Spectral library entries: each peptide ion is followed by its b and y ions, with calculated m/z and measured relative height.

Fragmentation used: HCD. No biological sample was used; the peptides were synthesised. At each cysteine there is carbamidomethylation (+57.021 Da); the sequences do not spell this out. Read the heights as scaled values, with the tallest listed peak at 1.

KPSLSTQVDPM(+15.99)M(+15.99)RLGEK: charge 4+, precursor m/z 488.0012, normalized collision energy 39
147.11: 0.52 y1
157.10: 0.09 b3++
226.15: 0.35 b2
276.16: 0.05 y2
313.19: 0.17 b3
333.18: 0.12 y3
375.20: 0.25 y6++
426.27: 0.25 b4
446.26: 0.12 y4
448.72: 0.06 y7++
478.76: 0.06 b9++
497.25: 1.00 y8++
513.30: 0.25 b5
554.76: 0.08 y9++
602.36: 0.04 y5
614.35: 0.22 b6
742.41: 0.28 b7
749.40: 0.09 y6
896.43: 0.05 y7
993.49: 0.08 y8
1108.51: 0.04 y9

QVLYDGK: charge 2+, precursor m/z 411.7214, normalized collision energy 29
147.11: 0.27 y1
204.13: 1.00 y2
228.13: 0.08 b2
298.16: 0.10 y5++
319.16: 0.54 y3
341.22: 0.01 b3
482.22: 0.68 y4
595.31: 0.67 y5
676.33: 0.04 b6
694.38: 0.05 y6

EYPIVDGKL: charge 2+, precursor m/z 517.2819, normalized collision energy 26
132.10: 0.08 y1
293.11: 0.09 b2
317.22: 0.06 y3
371.23: 1.00 y7++
432.25: 0.14 y4
531.31: 0.23 y5
644.40: 0.11 y6
741.45: 0.61 y7
902.46: 0.04 b8

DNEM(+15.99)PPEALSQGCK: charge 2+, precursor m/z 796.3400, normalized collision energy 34
147.11: 0.07 y1
230.08: 0.47 b2
307.14: 0.08 y2
359.12: 0.73 b3
364.16: 0.16 y3
492.22: 0.08 y4
495.24: 0.15 y9++
506.16: 0.10 b4
543.77: 0.50 y10++
579.26: 0.28 y5
617.28: 0.02 y11++
692.34: 0.11 y6
763.38: 0.17 y7
892.42: 0.07 y8
989.47: 0.31 y9
1086.52: 1.00 y10
1233.56: 0.02 y11

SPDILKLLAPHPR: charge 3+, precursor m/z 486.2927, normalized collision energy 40
175.12: 0.41 y1
185.09: 0.23 b2
205.12: 0.11 y3++
253.65: 0.35 y4++
272.17: 0.54 y2
300.12: 0.36 b3
409.23: 0.18 y3
413.20: 0.11 b4
466.30: 0.08 y8++
506.28: 1.00 y4
526.29: 0.10 b5
577.32: 0.50 y5
690.40: 0.38 y6
767.47: 0.07 b7
803.49: 0.33 y7
931.58: 0.08 y8

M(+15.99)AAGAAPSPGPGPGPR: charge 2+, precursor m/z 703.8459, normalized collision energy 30
175.12: 0.04 y1
219.08: 0.27 b2
272.17: 0.02 y2
290.12: 0.17 b3
347.14: 0.08 b4
367.70: 0.03 y8++
418.18: 0.16 b5
459.74: 0.05 y10++
489.21: 0.15 b6
495.26: 0.06 y11++
580.32: 0.03 y6
586.27: 0.03 b7
637.34: 0.03 y7
734.39: 0.12 y8
821.43: 0.05 y9
918.48: 1.00 y10
989.52: 0.46 y11
1060.55: 0.07 y12
1117.57: 0.25 y13
1188.61: 0.10 y14

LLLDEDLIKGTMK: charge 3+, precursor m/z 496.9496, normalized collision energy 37
147.11: 0.38 y1
227.18: 0.61 b2
278.15: 0.22 y2
379.20: 0.09 y3
395.75: 0.09 y7++
436.22: 0.82 y4
453.26: 0.16 y8++
455.29: 0.02 b4
517.78: 0.18 y9++
527.31: 0.02 b9++
564.32: 1.00 y5
575.29: 0.39 y10++
631.84: 0.27 y11++
677.40: 0.68 y6
688.38: 0.05 y12++
699.36: 0.07 b6
790.49: 0.42 y7
905.51: 0.44 y8
1034.56: 0.33 y9
1149.58: 0.52 y10